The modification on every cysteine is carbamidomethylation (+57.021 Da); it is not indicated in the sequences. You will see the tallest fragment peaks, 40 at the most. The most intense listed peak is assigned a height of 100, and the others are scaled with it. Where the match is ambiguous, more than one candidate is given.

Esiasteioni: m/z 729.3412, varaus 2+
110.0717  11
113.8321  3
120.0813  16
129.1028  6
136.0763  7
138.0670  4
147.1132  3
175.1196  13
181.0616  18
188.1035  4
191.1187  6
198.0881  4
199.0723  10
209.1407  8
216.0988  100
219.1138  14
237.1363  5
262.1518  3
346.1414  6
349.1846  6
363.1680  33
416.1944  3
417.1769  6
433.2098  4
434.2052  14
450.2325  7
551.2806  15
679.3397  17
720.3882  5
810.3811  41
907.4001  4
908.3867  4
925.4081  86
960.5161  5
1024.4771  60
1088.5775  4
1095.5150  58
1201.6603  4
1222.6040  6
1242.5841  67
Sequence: SQFAVDMQTTSSR, 0.99
Calculated monoisotopic mass: 1456.6616 Da
Error: +4.3 ppm
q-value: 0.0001
Organism: Homo sapiens
Residues whose order the peaks leave open: S1-Q2
Fragment assignments: y1+ (175.1196) | y2+ (262.1518) | y3+ (349.1846) | y4+ (450.2325) | y5+ (551.2806) | y6+ (679.3397) | y7+ (810.3811) | y8+ (925.4081) | y9+ (1024.4771) | y10+ (1095.5150) | y11+ (1242.5841) | b2+ (216.0988) | b3+ (363.1680) | b4+ (434.2052) | b8+ (907.4001) | y4-NH3+ (433.2098) | y8-NH3+ (908.3867) | b2-H2O+ (198.0881) | b2-NH3+ (199.0723) | b3-NH3+ (346.1414) | b4-H2O+ (416.1944) | b4-NH3+ (417.1769) | a2+ (188.1035) | int(FA-CO) (191.1187) | int(FA) (219.1138) | imm(F) (120.0813)

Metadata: The sample under study is from Homo sapiens. The study asks how the expression level of the dominant keratin 14 R125P mutation, which causes epidermolysis bullosa simplex, reshapes the adhesome and matrisome. Integrin adhesion complexes were isolated from isogenic human keratinocyte lines expressing defined ratios of wild-type and mutant K14 and quantified by label-free spectral-count proteomics. Proteins were proteolysed with trypsin. Mass spectrometer: Q Exactive HF.